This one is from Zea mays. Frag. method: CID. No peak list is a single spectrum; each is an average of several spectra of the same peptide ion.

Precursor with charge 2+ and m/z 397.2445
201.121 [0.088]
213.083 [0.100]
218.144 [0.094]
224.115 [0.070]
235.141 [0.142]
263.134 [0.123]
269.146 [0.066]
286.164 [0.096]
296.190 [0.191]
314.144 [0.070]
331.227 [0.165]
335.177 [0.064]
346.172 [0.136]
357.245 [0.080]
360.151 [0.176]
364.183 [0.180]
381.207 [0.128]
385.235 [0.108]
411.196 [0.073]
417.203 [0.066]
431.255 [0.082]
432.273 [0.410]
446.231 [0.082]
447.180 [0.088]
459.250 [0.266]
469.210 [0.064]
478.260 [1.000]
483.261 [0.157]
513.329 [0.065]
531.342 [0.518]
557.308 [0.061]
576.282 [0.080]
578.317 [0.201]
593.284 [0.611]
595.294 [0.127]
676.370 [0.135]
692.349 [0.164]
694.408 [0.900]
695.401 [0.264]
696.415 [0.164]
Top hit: VYVTIAK
Confidence in the match: 99%
Modifications: none | Formula: C38H64N8O10 | Calculated monoisotopic mass: 792.4745 Da | Intensity explained: 44% | Residues the ladder does not order: A6-K7
Fragment ions: 218.144 (y2) | 331.227 (y3) | 432.273 (y4) | 531.342 (y5) | 694.408 (y6) | 263.134 (b2) | 201.121 (y2-NH3) | 513.329 (y5-H2O) | 235.141 (a2) | 346.172 (int. YVT-H2O) | 364.183 (int. YVT) | 385.235 (int. VTIA) | 695.401 (y6 M+1) | 696.415 (y6 M+2)